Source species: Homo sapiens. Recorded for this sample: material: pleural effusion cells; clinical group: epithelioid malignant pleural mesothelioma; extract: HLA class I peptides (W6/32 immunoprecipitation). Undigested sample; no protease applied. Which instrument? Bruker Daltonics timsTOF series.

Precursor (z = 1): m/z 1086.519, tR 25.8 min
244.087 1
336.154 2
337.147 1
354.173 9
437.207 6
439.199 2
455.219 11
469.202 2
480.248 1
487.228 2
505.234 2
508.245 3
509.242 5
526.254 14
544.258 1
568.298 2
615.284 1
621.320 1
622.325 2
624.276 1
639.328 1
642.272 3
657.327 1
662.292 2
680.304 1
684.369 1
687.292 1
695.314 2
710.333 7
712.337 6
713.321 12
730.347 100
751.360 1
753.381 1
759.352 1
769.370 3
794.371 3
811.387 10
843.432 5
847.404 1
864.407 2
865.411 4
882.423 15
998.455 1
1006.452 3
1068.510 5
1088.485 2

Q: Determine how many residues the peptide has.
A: Peptide length = 9 residues.

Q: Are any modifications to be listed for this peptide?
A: No, none.

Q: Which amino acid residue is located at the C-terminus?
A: Tryptophan, symbol W.

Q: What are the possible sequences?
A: DQIPQQTAW, 0.99

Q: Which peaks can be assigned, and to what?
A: b2 (244.087) | int(PQQ) (354.173) | b4-NH3 (437.207) | int(PQQT) (455.219) | y4-H2O (487.228) | y4 (505.234) | int(PQQTA) (526.254) | y5-H2O (615.284) | b6 (710.333) | y6-H2O (712.337) | y6-NH3 (713.321) | y6 (730.347) | b7-NH3 (794.371) | b7 (811.387) | y7 (843.432) | b8-H2O (864.407) | b8-NH3 (865.411) | b8 (882.423) | prec-H2O (1068.510)